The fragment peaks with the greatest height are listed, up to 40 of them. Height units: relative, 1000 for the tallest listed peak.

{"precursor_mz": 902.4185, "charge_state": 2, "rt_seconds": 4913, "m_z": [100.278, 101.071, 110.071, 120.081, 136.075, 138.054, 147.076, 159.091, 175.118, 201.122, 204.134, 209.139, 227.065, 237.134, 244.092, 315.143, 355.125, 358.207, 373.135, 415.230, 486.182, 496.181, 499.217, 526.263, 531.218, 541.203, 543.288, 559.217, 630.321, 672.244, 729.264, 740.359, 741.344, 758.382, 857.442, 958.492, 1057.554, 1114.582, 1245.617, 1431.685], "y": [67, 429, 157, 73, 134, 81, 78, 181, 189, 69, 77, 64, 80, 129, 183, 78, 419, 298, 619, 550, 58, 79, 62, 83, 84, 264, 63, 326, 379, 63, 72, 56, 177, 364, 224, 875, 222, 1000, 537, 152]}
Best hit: EDQWMGVTVQSQGPGGK - 99%
Molecular formula: C76H118N22O27S
Bond coverage: 12 of 16
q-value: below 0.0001
Taxon: Homo sapiens
Fragment ions:
101.071 → imm Q
159.091 → imm W
201.122 → internal VT
204.134 → y2
227.065 → b2-18
244.092 → internal DQ
315.143 → internal QW
355.125 → b3-18
358.207 → y4
373.135 → b3
415.230 → y5
526.263 → y6-17
531.218 → a4
541.203 → b4-18
543.288 → y6
559.217 → b4
630.321 → y7
672.244 → b5-18
729.264 → b6-18
740.359 → y8-18
741.344 → y8-17
758.382 → y8
857.442 → y9
958.492 → y10
1057.554 → y11
1114.582 → y12
1245.617 → y13
1431.685 → y14

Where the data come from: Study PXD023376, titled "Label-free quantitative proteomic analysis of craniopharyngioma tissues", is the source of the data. Biological source: Homo sapiens. Recorded for this sample: material: tumor tissue; clinical group: adamantinomatous craniopharyngioma. Digestion protease: trypsin. Peptides were fragmented with HCD and the spectra were recorded on Q Exactive Plus.